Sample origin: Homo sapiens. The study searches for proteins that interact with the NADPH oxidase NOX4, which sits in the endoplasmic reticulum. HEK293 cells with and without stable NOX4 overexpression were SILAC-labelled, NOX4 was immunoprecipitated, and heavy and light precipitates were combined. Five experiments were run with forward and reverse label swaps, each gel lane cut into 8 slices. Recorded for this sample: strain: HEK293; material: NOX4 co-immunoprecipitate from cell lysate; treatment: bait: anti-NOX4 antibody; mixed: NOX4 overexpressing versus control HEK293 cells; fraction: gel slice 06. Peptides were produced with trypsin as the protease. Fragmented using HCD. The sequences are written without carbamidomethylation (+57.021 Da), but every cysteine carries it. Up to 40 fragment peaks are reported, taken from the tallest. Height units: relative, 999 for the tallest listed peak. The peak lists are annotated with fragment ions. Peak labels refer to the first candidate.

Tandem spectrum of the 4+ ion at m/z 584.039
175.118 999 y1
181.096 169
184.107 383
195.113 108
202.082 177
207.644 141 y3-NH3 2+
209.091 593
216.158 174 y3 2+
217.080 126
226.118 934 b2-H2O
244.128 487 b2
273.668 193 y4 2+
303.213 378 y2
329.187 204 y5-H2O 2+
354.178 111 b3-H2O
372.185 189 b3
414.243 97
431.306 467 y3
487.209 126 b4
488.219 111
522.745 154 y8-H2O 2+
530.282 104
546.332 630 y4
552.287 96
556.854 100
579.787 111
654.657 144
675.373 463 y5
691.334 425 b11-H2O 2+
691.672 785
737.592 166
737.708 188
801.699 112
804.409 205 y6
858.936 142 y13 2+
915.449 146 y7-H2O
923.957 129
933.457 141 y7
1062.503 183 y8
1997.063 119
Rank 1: DKQDEEQRLKEEEEDKKR selected as M+1
Assignment confidence: highly likely
Modified residues: none | Elemental formula: C94H158N30O39 | Matched intensity: 64% | Protein match: Calreticulin (CALR, P27797) | Protein positions: 359-376 | Species: Homo sapiens | Measured neutral mass: 2332.127 Da (M+1 peak)